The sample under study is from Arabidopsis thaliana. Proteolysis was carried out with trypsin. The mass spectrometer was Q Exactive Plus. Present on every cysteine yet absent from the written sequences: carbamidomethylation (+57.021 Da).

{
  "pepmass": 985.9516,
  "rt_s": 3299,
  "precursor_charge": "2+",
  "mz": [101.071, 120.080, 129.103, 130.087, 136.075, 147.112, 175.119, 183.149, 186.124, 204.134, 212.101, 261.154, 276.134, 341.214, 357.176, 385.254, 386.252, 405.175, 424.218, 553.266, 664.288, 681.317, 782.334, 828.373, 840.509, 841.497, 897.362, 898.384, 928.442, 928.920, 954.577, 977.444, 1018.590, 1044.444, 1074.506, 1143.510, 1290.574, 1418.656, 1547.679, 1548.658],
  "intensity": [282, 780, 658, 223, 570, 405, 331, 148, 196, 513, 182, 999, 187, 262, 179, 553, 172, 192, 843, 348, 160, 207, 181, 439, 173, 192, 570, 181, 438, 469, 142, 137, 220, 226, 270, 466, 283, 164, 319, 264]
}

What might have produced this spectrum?
#1 DFREYADFVFQEYGGK, high

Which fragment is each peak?
147.112 = y1, 204.134 = y2, 261.154 = y3, 424.218 = y4, 553.266 = y5, 681.317 = y6, 828.373 = y7, 1074.506 = y9, 928.442 = y15^2, 782.334 = b6, 897.362 = b7, 1044.444 = b8, 1143.510 = b9, 1290.574 = b10, 1418.656 = b11, 1547.679 = b12, 129.103 = y1-H2O, 130.087 = y1-NH3, 186.124 = y2-H2O, 664.288 = y6-NH3, 977.444 = precursor-NH3^2, 276.134 = internal FQ, 405.175 = internal FQE, 101.071 = immonium Q, 120.080 = immonium F, 136.075 = immonium Y

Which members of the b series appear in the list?
b6, b7, b8, b9, b10, b11 and b12.

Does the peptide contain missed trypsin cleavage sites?
1 missed, following R3.